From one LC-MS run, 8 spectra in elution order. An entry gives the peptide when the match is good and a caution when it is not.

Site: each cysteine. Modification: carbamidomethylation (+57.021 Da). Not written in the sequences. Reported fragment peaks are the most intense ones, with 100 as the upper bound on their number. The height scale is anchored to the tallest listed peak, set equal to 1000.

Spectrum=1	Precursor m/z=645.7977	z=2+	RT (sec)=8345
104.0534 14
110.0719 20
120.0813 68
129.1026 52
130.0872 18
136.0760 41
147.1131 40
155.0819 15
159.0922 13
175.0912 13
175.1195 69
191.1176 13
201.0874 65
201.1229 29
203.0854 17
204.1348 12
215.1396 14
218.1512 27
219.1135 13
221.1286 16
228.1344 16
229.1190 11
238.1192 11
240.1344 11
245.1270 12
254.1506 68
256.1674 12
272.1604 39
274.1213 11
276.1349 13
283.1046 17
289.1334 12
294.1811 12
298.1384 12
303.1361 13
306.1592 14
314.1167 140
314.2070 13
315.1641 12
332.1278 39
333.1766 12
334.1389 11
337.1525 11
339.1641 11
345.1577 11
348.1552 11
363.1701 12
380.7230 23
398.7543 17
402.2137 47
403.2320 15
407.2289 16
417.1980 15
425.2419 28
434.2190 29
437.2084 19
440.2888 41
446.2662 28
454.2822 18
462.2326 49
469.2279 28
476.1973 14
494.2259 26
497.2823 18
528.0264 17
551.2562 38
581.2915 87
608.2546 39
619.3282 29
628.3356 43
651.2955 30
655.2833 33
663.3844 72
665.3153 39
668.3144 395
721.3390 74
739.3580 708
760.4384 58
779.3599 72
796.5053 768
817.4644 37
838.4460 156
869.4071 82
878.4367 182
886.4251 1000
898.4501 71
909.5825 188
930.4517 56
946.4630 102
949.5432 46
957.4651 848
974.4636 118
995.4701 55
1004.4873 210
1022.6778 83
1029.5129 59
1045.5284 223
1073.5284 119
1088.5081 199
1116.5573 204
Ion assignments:
175.1195 y1+
306.1592 y2+
434.2190 y3+
581.2915 y4+
668.3144 y5+
739.3580 y6+
886.4251 y7+
957.4651 y8+
1088.5081 y9+
201.0874 b2+
332.1278 b3+
289.1334 y2-NH3+
651.2955 y5-NH3+
869.4071 y7-NH3+
314.1167 b3-H2O+
175.0912 AM-CO internal
191.1176 AF-CO internal
203.0854 AM internal
219.1135 AF internal
274.1213 AMA internal
276.1349 FQ internal
345.1577 SFQ-H2O internal
363.1701 SFQ internal
104.0534 immonium M
120.0813 immonium F
Candidate sequences:
- EAMAFASFQMR picked at isotope +2 99%
Molecular formula: C56H85N15O16S2
Monoisotopic mass: 1287.5740 Da

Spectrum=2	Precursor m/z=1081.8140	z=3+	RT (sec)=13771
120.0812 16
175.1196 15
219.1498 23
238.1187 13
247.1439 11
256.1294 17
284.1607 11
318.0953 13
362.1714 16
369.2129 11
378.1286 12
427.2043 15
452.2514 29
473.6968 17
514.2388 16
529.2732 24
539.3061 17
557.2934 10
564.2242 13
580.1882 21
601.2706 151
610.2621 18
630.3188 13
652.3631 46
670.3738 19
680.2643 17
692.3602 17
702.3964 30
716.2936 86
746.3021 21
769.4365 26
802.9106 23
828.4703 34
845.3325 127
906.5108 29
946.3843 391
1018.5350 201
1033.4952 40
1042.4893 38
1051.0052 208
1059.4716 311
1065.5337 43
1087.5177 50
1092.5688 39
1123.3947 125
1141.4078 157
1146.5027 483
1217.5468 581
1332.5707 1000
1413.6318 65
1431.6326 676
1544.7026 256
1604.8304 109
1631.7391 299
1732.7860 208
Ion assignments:
175.1196 y1+
427.2043 y3+
514.2388 y4+
601.2706 y5+
716.2936 y6+
845.3325 y7+
946.3843 y8+
473.6968 y8++
1059.4716 y9+
1146.5027 y10+
1217.5468 y11+
1332.5707 y12+
1431.6326 y13+
1544.7026 y14+
1631.7391 y15+
1732.7860 y16+
1051.0052 y20++
247.1439 b2+
362.1714 b3+
564.2242 b5+
1141.4078 b11+
1413.6318 y13-H2O+
1042.4893 y20-NH3++
1123.3947 b11-H2O+
219.1498 a2+
238.1187 SAP-H2O internal
256.1294 SAP internal
318.0953 DDS internal
369.2129 PASL internal
378.1286 FDD internal
557.2934 PASLTS internal
120.0812 immonium F
Candidate sequences:
- VFDDSDGSCSAPASLTSLVDASLTEDSSHDR picked at isotope +2 99%
Molecular formula: C131H205N37O57S
Monoisotopic mass: 3240.4001 Da

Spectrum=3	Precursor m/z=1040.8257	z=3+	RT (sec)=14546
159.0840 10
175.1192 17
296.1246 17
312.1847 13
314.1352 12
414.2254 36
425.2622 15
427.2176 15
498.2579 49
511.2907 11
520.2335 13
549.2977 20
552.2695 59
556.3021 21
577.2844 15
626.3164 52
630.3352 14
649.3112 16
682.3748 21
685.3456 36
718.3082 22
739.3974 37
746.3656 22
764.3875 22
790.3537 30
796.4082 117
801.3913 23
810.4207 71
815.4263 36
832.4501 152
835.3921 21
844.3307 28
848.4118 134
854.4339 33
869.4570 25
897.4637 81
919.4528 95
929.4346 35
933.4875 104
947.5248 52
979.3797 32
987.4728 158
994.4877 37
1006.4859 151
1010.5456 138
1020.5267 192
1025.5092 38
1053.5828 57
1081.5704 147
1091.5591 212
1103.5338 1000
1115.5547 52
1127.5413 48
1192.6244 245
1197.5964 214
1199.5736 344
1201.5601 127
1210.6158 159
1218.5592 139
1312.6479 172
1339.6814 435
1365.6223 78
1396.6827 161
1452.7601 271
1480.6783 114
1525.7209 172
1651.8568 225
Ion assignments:
175.1192 y1+
425.2622 y3+
556.3021 y4+
685.3456 y5+
848.4118 y6+
919.4528 y7+
1006.4859 y8+
1103.5338 y9+
552.2695 y9++
1218.5592 y10+
1365.6223 y11+
1480.6783 y12+
414.2254 b3+
796.4082 b7+
897.4637 b8+
1010.5456 b9+
1081.5704 b10+
1210.6158 b11+
1396.6827 b13+
1525.7209 b14+
1192.6244 b11-H2O+
1053.5828 a10+
Candidate sequences:
- AWRPGIDTLAEGEELDFDPSAYEMLHR picked at isotope +2 99%
Molecular formula: C138H204N36O45S
Monoisotopic mass: 3117.4502 Da
Species: Toxoplasma gondii

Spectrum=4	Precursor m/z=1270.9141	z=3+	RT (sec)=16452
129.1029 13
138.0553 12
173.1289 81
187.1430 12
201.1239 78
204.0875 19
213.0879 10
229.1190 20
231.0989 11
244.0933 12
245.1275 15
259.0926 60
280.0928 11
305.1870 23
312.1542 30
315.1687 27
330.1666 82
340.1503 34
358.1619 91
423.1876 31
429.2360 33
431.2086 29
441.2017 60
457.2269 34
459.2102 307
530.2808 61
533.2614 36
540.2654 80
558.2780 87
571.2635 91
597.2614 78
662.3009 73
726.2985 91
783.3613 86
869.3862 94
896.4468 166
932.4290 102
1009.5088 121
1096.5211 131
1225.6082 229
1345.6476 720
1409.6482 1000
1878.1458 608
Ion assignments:
597.2614 y5+
726.2985 y6+
1096.5211 y9+
1409.6482 y12+
201.1239 b2+
330.1666 b3+
459.2102 b4+
558.2780 b5+
129.1029 y1-H2O+
533.2614 y5-CH4SO+
662.3009 y6-CH4SO+
1345.6476 y12-CH4SO+
312.1542 b3-H2O+
441.2017 b4-H2O+
540.2654 b5-H2O+
869.3862 b8-NH3+
173.1289 a2+
530.2808 a5+
213.0879 ET-H2O internal
229.1190 VE internal
231.0989 ET internal
244.0933 NE internal
259.0926 EE internal
340.1503 VEE-H2O internal
358.1619 VEE internal
457.2269 VEEV internal
Candidate sequences:
- TVEEVVDNESFFNFFTDHEIPSEEKIETM(+15.99)SDK picked at isotope +2 80%
- TVEEVVDN(+0.98)ESFFNFFTDHEIPSEEKIETM(+15.99)SDK picked at isotope +1 5%
A deamidated peptide is hard to tell from a heavier isotope of the unmodified one.

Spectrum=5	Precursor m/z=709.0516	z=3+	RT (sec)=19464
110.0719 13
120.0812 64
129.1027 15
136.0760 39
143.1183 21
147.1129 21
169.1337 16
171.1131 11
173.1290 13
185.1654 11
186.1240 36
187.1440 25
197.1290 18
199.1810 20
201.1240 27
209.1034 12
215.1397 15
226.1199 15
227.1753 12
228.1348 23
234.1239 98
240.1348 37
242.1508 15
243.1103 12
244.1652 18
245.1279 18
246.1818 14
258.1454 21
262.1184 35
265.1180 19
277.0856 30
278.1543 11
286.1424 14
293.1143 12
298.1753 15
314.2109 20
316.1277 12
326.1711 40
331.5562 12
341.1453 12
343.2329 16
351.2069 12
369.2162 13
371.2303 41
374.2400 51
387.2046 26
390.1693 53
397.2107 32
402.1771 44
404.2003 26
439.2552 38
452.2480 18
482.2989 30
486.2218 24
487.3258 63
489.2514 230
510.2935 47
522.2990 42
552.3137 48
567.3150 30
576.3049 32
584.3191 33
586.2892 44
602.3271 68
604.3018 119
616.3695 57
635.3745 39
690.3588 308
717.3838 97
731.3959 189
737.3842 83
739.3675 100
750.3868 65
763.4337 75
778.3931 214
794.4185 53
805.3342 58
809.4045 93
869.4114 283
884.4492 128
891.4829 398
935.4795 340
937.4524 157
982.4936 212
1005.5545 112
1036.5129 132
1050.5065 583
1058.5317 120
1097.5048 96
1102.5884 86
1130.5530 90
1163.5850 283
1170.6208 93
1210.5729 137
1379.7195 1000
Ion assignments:
147.1129 y1+
278.1543 y2+
489.2514 y4+
245.1279 y4++
602.3271 y5+
584.3191 y10++
1379.7195 y12+
690.3588 y12++
1005.5545 y18++
262.1184 b2+
129.1027 y1-H2O+
402.1771 b4-H2O+
234.1239 a2+
240.1348 GTV-H2O internal
258.1454 GTV internal
326.1711 IPD internal
371.2303 GTVL internal
397.2107 IPDA internal
439.2552 LIPD internal
510.2935 PDALL internal
110.0719 immonium H
120.0812 immonium F
Candidate sequences:
- NFGTVLIPDALLMHLPNMK picked at isotope +1 80%

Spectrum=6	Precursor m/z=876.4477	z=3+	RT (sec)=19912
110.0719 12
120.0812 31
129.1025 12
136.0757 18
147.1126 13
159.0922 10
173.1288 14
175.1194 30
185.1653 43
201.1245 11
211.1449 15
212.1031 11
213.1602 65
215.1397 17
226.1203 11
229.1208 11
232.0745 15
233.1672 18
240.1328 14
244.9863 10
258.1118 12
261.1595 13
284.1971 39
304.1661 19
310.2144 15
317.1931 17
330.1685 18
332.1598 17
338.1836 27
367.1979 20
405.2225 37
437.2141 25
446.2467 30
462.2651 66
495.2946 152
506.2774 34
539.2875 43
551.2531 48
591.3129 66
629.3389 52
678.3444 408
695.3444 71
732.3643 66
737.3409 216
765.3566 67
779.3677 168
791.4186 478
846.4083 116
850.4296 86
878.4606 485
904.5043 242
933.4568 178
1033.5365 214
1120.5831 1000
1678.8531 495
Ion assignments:
175.1194 y1+
462.2651 y4+
591.3129 y5+
678.3444 y6+
791.4186 y7+
904.5043 y8+
1033.5365 y9+
1120.5831 y10+
213.1602 b2+
284.1971 b3+
332.1598 y3-NH3+
695.3444 b13-H2O++
185.1653 a2+
173.1288 TV-CO internal
201.1245 TV internal
232.0745 AC internal
330.1685 SEL internal
338.1836 VHT internal
405.2225 PAVH internal
110.0719 immonium H
Candidate sequences:
- VLACPAVHTPEMTVSELLSELSSR picked at isotope +1 90%
Molecular formula: C112H188N30O38S2
Monoisotopic mass: 2625.3142 Da

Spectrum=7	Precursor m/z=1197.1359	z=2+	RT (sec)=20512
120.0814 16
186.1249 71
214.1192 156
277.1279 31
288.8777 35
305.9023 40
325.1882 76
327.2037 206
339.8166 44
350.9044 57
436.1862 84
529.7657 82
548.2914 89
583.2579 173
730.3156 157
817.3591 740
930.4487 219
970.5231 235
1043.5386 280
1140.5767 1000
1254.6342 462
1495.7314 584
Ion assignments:
436.1862 y3+
583.2579 y4+
730.3156 y5+
817.3591 y6+
930.4487 y7+
1043.5386 y8+
1140.5767 y9+
1254.6342 y10+
214.1192 b2+
327.2037 b3+
186.1249 a2+
325.1882 NPL internal
120.0814 immonium F
Candidate sequences:
- NVIINDQVAAVNPLLSFFCEK picked at isotope +2 95%
Molecular formula: C108H171N27O32S
Monoisotopic mass: 2390.2304 Da

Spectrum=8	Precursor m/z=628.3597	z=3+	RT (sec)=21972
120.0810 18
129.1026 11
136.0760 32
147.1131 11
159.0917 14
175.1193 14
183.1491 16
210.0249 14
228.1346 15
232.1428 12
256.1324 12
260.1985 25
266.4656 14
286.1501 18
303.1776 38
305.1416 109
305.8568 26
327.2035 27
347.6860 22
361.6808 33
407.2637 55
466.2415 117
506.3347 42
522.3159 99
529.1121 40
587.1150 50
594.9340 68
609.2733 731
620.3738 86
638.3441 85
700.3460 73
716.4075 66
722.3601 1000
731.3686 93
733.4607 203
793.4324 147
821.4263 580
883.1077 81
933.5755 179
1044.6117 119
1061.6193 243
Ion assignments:
147.1131 y1+
260.1985 y2+
407.2637 y3+
506.3347 y4+
620.3738 y5+
733.4607 y6+
933.5755 y8+
1061.6193 y9+
609.2733 b5+
305.1416 b5++
722.3601 b6+
361.6808 b6++
821.4263 b7+
129.1026 y1-H2O+
1044.6117 y9-NH3+
522.3159 y9-H2O++
466.2415 b8-H2O++
793.4324 a7+
228.1346 VQ internal
327.2035 LNV internal
120.0810 immonium F
Candidate sequences:
- RHEADLVQSLLNVFLK picked at isotope +1 99%
Molecular formula: C85H140N24O24
Monoisotopic mass: 1881.0472 Da
Species: Toxoplasma gondii

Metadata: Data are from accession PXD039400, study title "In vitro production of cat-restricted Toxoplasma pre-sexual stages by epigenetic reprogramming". The study's record names Homo sapiens and Toxoplasma gondii RH. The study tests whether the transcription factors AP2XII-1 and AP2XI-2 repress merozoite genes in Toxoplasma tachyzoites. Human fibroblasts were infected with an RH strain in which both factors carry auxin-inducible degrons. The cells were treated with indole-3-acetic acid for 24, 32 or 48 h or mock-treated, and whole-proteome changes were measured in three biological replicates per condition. Conditions of this sample: strain: RH AP2XII-1 mAID / AP2XI-2 mAID; material: infected human foreskin fibroblast cells; genotype: AP2XII-1 and AP2XI-2 conditional double knockdown (auxin-inducible degron); treatment: indole-3-acetic acid (AP2 depletion); time: 48 h; medium: DMEM with 10% fetal bovine serum. Proteins were digested with trypsin. Instrument used: Q Exactive HF.